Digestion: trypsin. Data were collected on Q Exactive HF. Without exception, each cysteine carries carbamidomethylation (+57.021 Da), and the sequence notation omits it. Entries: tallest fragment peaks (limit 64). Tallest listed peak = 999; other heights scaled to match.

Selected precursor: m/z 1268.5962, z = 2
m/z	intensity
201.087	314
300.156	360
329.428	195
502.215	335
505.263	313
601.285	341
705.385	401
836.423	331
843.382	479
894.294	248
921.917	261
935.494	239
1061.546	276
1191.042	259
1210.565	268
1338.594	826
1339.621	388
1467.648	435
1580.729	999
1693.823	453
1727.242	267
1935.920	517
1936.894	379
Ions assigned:
y5+	505.263
y7+	705.385
y8+	836.423
y9+	935.494
y11+	1210.565
y13+	1338.594
y14+	1467.648
y15+	1580.729
y16+	1693.823
y19+	1935.920
b2+	201.087
b3+	300.156
b5+	502.215
b6+	601.285
b9+	843.382
Matches:
  AEVSDVGNAILEGADCVMLSGETAK: 0.99
Mods: only the fixed ones | Molecular formula: C104H174N28O41S2 | Calculated monoisotopic mass: 2535.1833 Da | Share of listed intensity explained: 74% | Residues whose order the peaks leave open: A1-E2, S4-D5, G7-A9, G13-A14, D15-C16, L19-S20, G21-K25